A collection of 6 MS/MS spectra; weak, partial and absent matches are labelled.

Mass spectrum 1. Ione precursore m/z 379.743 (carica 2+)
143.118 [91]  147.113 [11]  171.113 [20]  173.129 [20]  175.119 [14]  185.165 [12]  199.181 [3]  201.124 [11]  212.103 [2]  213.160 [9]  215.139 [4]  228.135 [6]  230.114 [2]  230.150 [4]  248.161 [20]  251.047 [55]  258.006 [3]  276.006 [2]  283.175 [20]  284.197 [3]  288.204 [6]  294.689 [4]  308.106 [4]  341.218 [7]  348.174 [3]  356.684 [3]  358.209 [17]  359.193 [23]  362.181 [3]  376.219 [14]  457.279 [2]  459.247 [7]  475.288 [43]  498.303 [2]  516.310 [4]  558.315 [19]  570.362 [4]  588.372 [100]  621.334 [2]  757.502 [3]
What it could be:
1. GILVQTK, good
Molecular formula: C34H63N9O10; Monoisotopic mass: 757.4698 Da; Intensity explained: 68%; Protein: Histone H1.2 (H1-2, P15864); Measured neutral mass: 757.471 Da
Peak labels: y5 (588.372), a2 (143.118), y4 (475.288), y3-NH3 (359.193), y2 (248.161), b2 (171.113), y3-H2O (358.209), y3 (376.219), int(LV-CO) (185.165), y1 (147.113), int(LV) (213.160), int(LVQ) (341.218), int(VQ) (228.135), y2-H2O (230.150), y5-H2O (570.362), y5++ (294.689), b3 (284.197), int(QT) (230.114), y4-H2O (457.279), int(QT-H2O) (212.103)

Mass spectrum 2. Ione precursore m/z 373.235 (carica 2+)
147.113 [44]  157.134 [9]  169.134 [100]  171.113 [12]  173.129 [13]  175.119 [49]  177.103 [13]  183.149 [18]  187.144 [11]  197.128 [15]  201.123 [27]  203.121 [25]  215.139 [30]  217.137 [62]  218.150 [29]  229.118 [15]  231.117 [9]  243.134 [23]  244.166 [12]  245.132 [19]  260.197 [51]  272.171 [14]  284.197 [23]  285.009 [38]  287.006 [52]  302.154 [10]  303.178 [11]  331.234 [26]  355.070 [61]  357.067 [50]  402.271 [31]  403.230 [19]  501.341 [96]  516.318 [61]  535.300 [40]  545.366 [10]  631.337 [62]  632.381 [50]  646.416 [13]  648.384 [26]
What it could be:
1. LMVALAK, firm
Molecular formula: C34H64N8O8S; Monoisotopic mass: 744.4568 Da; Intensity explained: 33%; Protein: Annexin A2 (Anxa2, P07356); Measured neutral mass: 744.455 Da
Peak labels: y5 (501.341), a2 (217.137), y6 (632.381), y1 (147.113), y4 (402.271), y2 (218.150), y2-NH3 (201.123), y3 (331.234), int(VAL) (284.197), b2 (245.132), int(MVA) (302.154)

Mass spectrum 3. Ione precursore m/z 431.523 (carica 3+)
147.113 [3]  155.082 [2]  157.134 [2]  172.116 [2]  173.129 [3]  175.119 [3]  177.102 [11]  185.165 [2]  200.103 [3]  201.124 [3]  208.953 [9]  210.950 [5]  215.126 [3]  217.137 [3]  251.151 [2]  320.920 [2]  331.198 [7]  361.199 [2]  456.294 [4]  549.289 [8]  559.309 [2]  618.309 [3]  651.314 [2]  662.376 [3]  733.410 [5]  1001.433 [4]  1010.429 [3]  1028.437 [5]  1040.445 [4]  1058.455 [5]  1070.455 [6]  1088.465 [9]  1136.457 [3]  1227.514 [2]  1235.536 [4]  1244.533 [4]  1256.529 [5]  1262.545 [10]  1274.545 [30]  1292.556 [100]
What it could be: no peptide assigned
Measured neutral mass: 1291.547 Da

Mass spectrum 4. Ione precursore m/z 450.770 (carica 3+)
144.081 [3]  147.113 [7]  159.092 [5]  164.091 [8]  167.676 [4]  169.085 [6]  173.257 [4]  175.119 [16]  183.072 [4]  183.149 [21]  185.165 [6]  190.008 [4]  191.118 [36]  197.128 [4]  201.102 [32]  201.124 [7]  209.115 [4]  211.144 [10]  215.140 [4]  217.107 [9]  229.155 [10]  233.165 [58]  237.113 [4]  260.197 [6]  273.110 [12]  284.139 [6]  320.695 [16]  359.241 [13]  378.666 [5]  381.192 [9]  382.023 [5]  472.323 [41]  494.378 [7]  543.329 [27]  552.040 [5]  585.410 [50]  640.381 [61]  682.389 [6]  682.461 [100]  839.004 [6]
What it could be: none found
Measured neutral mass: 1349.288 Da

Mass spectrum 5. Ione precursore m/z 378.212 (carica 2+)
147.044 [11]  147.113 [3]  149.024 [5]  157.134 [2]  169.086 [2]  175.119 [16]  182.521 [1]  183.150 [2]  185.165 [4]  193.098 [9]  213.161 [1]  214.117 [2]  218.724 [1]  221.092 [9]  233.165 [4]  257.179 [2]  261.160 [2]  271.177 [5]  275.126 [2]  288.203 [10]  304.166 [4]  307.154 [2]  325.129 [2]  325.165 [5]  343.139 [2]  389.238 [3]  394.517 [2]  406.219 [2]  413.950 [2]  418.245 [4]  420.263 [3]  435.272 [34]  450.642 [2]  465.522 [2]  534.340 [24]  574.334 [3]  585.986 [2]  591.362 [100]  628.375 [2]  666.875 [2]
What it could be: unknown
Measured neutral mass: 754.409 Da

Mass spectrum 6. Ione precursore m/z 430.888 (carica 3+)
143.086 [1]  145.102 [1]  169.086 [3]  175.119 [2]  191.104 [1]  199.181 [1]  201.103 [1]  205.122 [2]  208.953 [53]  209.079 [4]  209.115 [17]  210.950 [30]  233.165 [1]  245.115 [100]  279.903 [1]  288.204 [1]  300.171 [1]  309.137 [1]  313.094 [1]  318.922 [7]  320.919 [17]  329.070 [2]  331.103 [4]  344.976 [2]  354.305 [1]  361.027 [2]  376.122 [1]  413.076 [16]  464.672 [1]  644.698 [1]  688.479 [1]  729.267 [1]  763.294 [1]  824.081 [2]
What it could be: no reliable match
Measured neutral mass: 1289.642 Da

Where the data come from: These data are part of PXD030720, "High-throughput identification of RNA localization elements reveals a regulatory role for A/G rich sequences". Taxonomy: Mus musculus. The study identifies RNA sequence elements in mouse 3′ UTRs that direct transcripts to neurites, using a massively parallel reporter assay in neuronal cell lines. Proteins binding the identified localization elements were found by pull-down with desthiobiotinylated RNA probes from lysates of differentiated CAD or N2a cells, followed by LC-MS/MS. Enzymatic digestion was performed using trypsin. The instrument used was Q Exactive HF. Fragment m/z values are singly charged equivalents where a charge could be assigned, and as recorded otherwise.